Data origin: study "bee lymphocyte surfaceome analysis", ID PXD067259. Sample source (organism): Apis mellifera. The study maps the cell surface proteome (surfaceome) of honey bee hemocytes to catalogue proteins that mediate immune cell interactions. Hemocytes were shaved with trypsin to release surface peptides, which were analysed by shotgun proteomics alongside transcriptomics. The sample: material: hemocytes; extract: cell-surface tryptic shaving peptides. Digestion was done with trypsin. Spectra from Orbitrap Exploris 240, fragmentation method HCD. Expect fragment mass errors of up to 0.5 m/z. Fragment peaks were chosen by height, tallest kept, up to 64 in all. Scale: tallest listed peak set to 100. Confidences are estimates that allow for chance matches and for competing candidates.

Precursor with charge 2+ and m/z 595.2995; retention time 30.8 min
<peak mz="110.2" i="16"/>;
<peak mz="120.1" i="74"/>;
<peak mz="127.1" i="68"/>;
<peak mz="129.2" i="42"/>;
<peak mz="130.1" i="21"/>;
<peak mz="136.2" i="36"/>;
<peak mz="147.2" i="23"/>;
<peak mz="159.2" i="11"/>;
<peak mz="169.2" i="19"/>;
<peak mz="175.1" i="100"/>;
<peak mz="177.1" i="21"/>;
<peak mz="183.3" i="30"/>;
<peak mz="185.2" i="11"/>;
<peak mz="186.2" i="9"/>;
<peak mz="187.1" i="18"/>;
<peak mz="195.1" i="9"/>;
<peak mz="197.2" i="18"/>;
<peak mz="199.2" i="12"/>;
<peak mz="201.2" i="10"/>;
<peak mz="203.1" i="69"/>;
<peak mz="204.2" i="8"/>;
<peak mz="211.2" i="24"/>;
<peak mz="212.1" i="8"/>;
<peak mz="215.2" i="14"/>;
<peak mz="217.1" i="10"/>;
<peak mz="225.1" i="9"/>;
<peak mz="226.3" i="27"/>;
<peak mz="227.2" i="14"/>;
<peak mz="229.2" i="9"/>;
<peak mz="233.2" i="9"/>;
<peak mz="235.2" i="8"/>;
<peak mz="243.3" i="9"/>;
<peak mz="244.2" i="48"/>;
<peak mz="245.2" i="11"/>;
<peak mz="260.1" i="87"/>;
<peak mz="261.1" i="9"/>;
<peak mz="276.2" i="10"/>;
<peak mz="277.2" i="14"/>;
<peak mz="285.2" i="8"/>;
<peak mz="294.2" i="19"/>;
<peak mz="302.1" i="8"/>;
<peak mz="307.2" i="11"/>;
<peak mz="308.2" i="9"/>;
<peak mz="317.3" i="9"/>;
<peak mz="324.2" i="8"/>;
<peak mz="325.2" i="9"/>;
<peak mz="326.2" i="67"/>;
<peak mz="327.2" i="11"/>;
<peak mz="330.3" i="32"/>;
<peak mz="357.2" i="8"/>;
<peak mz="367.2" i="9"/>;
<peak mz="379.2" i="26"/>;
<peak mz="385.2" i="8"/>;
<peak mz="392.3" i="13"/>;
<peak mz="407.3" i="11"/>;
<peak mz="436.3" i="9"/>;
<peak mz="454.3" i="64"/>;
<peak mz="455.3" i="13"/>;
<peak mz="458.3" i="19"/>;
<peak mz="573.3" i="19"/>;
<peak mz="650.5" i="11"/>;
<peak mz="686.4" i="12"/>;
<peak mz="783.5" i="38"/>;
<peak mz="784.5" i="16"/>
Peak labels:
120.1	immonium F
175.1	a2
185.2	b2-H2O
203.1	b2
215.2	y2-H2O
233.2	y2
260.1	b3
330.3	y3
379.2	a4
392.3	y7++
407.3	b4
458.3	y4
573.3	y5
686.4	y6
783.5	y7
784.5	y7 isotope
Rank 1: AMGFPLDKPVD (confidence 99%)
Elemental formula: C54H84N12O16S
Calculated mass: 1188.5849 Da
Source protein: Hexamerin 70b (Hex70b, Q6J4Q1)
Observed mass: 1188.584 Da
Stretches of unproven order: A1-M2, V10-D11